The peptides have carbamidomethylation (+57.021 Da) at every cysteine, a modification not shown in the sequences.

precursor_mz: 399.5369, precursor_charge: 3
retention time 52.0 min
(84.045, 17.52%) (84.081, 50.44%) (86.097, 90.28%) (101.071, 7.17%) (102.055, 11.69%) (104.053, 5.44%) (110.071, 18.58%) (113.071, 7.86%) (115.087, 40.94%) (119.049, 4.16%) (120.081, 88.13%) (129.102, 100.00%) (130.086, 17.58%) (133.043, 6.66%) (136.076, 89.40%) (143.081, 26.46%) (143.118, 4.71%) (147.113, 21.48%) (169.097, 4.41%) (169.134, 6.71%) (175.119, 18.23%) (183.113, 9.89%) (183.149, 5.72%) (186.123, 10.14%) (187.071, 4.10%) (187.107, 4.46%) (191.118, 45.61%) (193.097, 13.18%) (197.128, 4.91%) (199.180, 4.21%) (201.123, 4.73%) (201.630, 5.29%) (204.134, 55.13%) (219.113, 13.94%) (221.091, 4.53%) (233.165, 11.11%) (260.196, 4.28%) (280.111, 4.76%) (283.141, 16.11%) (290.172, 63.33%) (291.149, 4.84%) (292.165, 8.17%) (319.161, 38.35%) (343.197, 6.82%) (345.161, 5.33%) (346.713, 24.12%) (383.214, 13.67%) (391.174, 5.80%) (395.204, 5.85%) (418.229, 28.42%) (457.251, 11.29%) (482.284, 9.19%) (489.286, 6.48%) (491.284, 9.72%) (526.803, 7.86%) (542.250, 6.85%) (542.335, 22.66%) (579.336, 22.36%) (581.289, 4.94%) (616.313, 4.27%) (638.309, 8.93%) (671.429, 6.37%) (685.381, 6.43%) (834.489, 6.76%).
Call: LKGMEGYVDGK
P(correct): 0.99
Calculated monoisotopic mass: 1195.5907 Da | Precursor mass error: -1.5 ppm | Intensity explained: 47% | Source protein: Uncharacterized protein (NEMVEDRAFT_v1g243071, A7S5U8) | Position in protein: 164-174 | Neutral mass: 1195.589 Da | Order taken from the database: L1-E5
Peak identities: 129.102 [y1-H2O+] | 86.097 [imm(L/I)] | 136.076 [imm(Y)] | 204.134 [y2+] | 84.081 [imm(K-NH3)] | 319.161 [y3+] | 418.229 [y4+] | 147.113 [y1+] | 130.086 [y1-NH3+] | 84.045 [imm(E-H2O)] | 102.055 [imm(E)] | 186.123 [y2-H2O+] | 638.309 [y6+] | 104.053 [imm(M)] | 581.289 [y5+] | 291.149 [y5++] | 187.107 [y2-NH3+] | 616.313 [b6+]

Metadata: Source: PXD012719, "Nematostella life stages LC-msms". The analysed material came from Nematostella vectensis. The digestion used trypsin. The instrument was Q Exactive, and the fragmentation method was HCD.